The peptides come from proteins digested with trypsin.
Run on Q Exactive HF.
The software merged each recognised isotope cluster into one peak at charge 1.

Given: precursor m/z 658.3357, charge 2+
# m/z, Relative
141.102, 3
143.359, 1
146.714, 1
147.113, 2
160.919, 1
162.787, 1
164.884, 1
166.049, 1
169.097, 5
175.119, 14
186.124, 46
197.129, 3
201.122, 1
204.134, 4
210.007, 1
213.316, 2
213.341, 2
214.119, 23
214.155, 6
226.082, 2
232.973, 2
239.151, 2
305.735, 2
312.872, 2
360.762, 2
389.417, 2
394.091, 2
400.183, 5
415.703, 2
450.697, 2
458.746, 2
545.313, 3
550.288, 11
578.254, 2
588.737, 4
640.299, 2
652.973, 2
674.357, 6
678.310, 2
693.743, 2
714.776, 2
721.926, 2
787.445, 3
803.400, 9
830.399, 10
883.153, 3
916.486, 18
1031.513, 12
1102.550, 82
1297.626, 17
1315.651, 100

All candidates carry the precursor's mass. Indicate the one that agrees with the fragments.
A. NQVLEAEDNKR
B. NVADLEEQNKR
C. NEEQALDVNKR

Answer: B
Count of matched b and y ions: 1 for A, 10 for B and 1 for C.

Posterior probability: 99%
Assignments: {"175.119": "y1 +R", "545.313": "y4 +QNK", "674.357": "y5 +E", "803.400": "y6 +E", "916.486": "y7 +L", "458.746": "y7++", "1031.513": "y8 +D", "1102.550": "y9 +A", "214.119": "b2 +NV", "400.183": "b4 +AD", "186.124": "a2"}